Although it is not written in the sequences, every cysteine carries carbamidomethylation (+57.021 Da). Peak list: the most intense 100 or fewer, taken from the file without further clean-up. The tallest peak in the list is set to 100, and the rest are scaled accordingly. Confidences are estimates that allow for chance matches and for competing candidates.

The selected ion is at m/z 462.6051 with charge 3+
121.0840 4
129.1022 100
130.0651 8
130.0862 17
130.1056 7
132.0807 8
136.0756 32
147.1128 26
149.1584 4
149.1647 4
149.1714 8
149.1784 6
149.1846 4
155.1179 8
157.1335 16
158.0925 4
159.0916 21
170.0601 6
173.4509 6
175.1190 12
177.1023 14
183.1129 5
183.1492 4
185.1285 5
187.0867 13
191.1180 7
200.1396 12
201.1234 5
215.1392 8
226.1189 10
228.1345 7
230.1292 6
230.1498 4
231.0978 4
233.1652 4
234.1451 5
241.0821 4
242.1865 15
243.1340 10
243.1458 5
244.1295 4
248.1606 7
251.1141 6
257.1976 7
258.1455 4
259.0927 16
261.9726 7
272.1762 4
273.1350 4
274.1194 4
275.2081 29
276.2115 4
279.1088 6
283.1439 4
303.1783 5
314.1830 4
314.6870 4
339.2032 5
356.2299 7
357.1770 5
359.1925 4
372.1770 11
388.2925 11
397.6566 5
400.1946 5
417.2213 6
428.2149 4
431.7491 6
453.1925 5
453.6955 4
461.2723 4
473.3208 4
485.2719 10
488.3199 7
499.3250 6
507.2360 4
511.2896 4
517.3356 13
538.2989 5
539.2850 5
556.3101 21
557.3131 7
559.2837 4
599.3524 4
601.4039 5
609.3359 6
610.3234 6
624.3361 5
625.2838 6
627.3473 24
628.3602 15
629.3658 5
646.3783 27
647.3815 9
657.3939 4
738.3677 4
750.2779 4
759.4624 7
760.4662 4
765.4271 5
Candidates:
- KNIEAAIEELKK: 99%
Modified residues: none; Molecular formula: C61H108N16O20; Monoisotopic mass: 1384.7926 Da; Intensity explained: 46%; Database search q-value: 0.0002; Protein match: Chaperone protein DnaK (dnaK, Q8RH05); Species: Fusobacterium nucleatum; Observed mass: 1384.793 Da; Order taken from the database: K1-N2
Peaks accounted for:
129.1022: y1-H2O
130.0862: y1-NH3
130.1056: y1-H2O M+1
147.1128: y1
226.1189: b2-NH3
243.1458: b2
257.1976: y2-H2O
275.2081: y2
276.2115: y2 M+1
339.2032: b3-NH3
356.2299: b3
357.1770: int(NIE)
372.1770: int(IEE)
388.2925: y3
428.2149: int(NIEA)
485.2719: b4
499.3250: y4-H2O
517.3356: y4
538.2989: b5-H2O
539.2850: b5-NH3
556.3101: b5
557.3131: b5 M+1
599.3524: a6
609.3359: b6-H2O
610.3234: b6-NH3
627.3473: b6
646.3783: y5
647.3815: y5 M+1
759.4624: y6
760.4662: y6 M+1

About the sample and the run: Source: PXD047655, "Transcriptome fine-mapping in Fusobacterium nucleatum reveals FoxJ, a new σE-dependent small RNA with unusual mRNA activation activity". Sample source (organism): Fusobacterium nucleatum subsp. nucleatum ATCC 23726. Recorded for this sample: strain: ATCC 23726; material: cells; genome: NZ_CP028109.1. Protein cleavage by trypsin. The spectra come from Orbitrap Fusion, and fragmentation was by HCD.